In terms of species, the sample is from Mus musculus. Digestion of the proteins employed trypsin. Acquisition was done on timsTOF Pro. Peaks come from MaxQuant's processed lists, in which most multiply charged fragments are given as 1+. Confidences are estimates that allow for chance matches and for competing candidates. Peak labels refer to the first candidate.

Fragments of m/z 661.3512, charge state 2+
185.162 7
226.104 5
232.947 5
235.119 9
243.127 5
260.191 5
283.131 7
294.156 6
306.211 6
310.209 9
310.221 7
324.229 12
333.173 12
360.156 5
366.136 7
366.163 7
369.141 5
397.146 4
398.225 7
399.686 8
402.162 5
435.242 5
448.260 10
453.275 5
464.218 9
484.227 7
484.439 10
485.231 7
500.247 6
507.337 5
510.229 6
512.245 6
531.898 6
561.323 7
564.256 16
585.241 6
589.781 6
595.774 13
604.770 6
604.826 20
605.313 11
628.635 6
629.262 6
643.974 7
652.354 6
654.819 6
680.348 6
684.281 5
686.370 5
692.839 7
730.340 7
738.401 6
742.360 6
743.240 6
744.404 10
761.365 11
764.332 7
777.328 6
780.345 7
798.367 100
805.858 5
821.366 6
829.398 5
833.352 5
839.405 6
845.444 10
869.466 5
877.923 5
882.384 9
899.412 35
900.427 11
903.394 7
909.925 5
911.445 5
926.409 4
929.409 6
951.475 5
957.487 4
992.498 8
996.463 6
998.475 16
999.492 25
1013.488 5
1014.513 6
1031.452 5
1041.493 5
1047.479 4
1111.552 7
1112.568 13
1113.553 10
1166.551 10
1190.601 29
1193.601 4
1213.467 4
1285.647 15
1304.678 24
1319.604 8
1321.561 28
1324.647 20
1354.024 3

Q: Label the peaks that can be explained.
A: 564.256 = y4 | 798.367 = y6 +PH | 399.686 = y6++ | 899.412 = y7 +T | 998.475 = y8 +V | 1111.552 = y9 +L | 324.229 = b3 +LPL | 684.281 = y5-NH3 | 780.345 = y6-H2O | 882.384 = y7-NH3 | 1190.601 = y10-H2O | 652.354 = precursor-H2O++

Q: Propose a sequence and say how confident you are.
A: LPLVTPHTQC(+57.02)R
P(correct): 0.99